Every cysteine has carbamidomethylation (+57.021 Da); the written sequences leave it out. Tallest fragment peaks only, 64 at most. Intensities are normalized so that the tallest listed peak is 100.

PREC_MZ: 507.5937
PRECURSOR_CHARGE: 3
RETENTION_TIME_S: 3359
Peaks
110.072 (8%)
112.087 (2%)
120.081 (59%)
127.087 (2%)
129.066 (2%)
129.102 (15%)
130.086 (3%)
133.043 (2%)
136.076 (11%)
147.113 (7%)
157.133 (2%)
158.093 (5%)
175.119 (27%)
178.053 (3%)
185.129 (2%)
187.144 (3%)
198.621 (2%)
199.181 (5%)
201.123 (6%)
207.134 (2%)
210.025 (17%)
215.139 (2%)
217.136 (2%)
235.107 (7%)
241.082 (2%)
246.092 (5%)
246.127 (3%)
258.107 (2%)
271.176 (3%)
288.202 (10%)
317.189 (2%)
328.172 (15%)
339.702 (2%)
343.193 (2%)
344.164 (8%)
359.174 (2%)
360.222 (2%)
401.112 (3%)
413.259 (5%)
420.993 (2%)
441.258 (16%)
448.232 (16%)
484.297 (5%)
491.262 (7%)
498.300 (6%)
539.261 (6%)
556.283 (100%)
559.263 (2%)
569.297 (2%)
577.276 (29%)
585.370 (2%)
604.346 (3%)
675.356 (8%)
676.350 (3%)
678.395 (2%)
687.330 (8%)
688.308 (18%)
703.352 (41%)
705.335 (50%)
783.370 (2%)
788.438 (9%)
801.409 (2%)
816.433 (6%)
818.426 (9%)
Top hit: RGNIDFLQECLR
Assignment confidence: firm, 99%
Calculated monoisotopic mass: 1519.7565 Da | Precursor error: +1.8 ppm | Matched intensity: 74% | Bonds covered: 9 of 11 | Taxon: Dreissena polymorpha | Measured neutral mass: 1519.759 Da
Fragment annotation: 112.087 is immonium R-17, 120.081 is immonium F, 133.043 is immonium C(cam), 158.093 is y1-17, 175.119 is y1, 258.107 is int(QE), 271.176 is y2-17, 288.202 is y2, 328.172 is b3, 344.164 is y5-18(2+), 413.259 is a4, 441.258 is b4, 448.232 is y3, 539.261 is b5-17, 556.283 is b5, 559.263 is y4-18, 577.276 is y4, 675.356 is a6, 687.330 is y5-18, 688.308 is y5-17, 703.352 is b6, 705.335 is y5, 788.438 is a7, 816.433 is b7, 818.426 is y6

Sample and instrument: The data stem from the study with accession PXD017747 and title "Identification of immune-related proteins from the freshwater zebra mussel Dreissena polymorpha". The sample under study is from Dreissena polymorpha. Proteolysis was carried out with trypsin. MS instrument: Q Exactive HF.